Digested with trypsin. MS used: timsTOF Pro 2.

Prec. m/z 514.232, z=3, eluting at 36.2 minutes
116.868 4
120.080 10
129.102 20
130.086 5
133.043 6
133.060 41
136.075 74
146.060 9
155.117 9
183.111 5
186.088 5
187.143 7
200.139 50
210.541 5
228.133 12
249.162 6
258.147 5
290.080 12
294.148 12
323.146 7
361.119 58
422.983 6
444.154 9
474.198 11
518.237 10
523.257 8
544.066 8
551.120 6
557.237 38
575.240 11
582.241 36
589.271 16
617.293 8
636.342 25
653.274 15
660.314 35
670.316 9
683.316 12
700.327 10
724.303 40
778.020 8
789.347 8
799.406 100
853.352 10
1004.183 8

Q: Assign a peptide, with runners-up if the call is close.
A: C(cam)EAITIEAAC(cam)QM(ox)K, probability 99%

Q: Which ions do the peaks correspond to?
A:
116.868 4 unknown
120.080 10 unknown
129.102 20 y1-H2O+
130.086 5 y1-NH3+
133.043 6 a1+
133.060 41 unknown
136.075 74 unknown
146.060 9 unknown
155.117 9 unknown
183.111 5 unknown
186.088 5 unknown
187.143 7 unknown
200.139 50 unknown
210.541 5 unknown
228.133 12 unknown
249.162 6 unknown
258.147 5 unknown
290.080 12 b2+
294.148 12 y2+
323.146 7 unknown
361.119 58 b3+
422.983 6 unknown
444.154 9 unknown
474.198 11 b4+
518.237 10 y4-CH4SO+
523.257 8 unknown
544.066 8 unknown
551.120 6 unknown
557.237 38 b5-H2O+
575.240 11 b5+
582.241 36 y4+
589.271 16 y5-CH4SO+
617.293 8 y11-H2O++
636.342 25 unknown
653.274 15 y5+
660.314 35 y6-CH4SO+
670.316 9 b6-H2O+
683.316 12 unknown
700.327 10 unknown
724.303 40 y6+
778.020 8 unknown
789.347 8 unknown
799.406 100 unknown
853.352 10 y7+
1004.183 8 unknown

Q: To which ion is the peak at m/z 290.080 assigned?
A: m/z 290.080: b2+, the first 2 residues (CE), charge 1+.

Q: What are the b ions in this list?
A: b2, b3, b4 and b5.

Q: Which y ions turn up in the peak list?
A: y2, y4, y5, y6 and y7.